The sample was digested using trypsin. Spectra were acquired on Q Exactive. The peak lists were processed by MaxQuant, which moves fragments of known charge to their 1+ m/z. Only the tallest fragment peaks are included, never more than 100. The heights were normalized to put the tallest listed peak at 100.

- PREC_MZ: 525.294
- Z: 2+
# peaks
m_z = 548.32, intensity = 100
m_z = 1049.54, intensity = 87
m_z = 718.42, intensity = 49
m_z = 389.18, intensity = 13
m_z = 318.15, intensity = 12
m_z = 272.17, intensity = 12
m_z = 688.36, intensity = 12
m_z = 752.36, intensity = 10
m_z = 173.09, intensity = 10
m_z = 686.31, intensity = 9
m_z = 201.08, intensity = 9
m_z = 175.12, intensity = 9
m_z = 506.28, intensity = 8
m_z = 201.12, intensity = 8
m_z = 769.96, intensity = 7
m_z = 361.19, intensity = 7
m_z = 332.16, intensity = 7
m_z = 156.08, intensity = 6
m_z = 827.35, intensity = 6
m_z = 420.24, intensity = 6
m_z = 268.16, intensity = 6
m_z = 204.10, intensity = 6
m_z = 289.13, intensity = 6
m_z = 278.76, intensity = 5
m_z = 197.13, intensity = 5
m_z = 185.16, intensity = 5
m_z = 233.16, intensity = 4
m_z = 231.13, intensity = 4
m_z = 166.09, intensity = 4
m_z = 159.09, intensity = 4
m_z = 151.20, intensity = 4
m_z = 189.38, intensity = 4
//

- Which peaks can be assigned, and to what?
  175.12 is y1 +R, 548.32 is y4 +PLY, 718.42 is y6 +GI, 332.16 is b3 +IAM(+15.99), 389.18 is b4 +G, 268.16 is b3-CH4SO, 361.19 is a4, 318.15 is int(M(+15.99)GI)

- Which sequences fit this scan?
  1. IAM(+15.99)GIPLYR: very strong, 98%